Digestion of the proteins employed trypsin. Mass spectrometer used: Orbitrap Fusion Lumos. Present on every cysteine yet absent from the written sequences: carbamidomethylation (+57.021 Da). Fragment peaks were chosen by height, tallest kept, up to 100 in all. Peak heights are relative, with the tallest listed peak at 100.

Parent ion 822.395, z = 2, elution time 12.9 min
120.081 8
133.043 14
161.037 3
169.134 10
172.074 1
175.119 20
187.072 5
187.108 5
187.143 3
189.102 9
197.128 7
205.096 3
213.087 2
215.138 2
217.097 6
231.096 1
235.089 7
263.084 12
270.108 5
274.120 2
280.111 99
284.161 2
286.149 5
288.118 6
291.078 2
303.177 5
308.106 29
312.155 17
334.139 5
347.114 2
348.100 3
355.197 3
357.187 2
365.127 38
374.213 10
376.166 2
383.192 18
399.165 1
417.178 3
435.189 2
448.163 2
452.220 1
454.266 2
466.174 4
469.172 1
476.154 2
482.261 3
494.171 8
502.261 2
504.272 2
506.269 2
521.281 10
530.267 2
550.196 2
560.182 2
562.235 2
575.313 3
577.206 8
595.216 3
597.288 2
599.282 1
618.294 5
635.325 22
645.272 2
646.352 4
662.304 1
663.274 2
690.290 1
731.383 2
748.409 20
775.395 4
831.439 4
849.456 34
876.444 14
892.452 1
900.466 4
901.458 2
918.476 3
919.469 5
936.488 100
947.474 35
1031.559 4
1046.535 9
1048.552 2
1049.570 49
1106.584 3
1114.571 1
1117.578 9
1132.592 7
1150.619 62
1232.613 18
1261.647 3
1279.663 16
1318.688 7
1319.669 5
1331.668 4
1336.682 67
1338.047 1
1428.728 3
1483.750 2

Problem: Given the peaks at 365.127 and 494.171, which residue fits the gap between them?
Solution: They sit 129.044 apart, and that matches glutamate (E) (residue mass 129.043).

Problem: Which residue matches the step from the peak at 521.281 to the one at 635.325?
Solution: The distance between the peaks is 114.044, which fits the residue mass of asparagine (N), 114.043.

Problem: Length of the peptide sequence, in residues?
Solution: Its length is 14 residues.

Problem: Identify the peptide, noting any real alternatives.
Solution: CFGETLSTLNFAQR (99%)

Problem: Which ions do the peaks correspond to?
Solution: y(8) 936.488, a(2) 280.111, y(12) 1336.682, y(10) 1150.619, y(9) 1049.570, b(3) 365.127, y(7) 849.456, b(2) 308.106, y(5) 635.325, y(1) 175.119, y(6) 748.409, y(11) 1279.663, a(1) 133.043, y(4) 521.281, y(3) 374.213, b(4) 494.171, Imm-F 120.081, b(5)-H2O 577.206, int. TL-H2O 197.128, int. GET 288.118, int. FGE 334.139, int. GET-H2O 270.108, y(8)-NH3 919.469, y(2) 303.177, int. GE 187.072, y(5)-NH3 618.294, y(2)-NH3 286.149, y(9)-H2O 1031.559, a(4) 466.174, y(7)-H2O 831.439, int. FG 205.096, y(8)-H2O 918.476, int. TL-CO 187.143, y(11)-H2O 1261.647, b(5) 595.216, int. ET-H2O 213.087, b(4)-H2O 476.154, y(6)-NH3 731.383, b(3)-H2O 347.114, y(13) 1483.750, y(3)-NH3 357.187, int. TL 215.138, int. FGET 435.189, int. ET 231.096, b(6)-H2O 690.290
Likely co-fragmented peptide: DVPVDAVATEAATIDR (2+), giving b(3) 312.155, y(5) 575.313, b(6) 597.288, y(6) 646.352, y(7) 775.395, y(8) 876.444, y(9) 947.474, y(11) 1117.578, y(12) 1232.613, y(13) 1331.668, y(14) 1428.728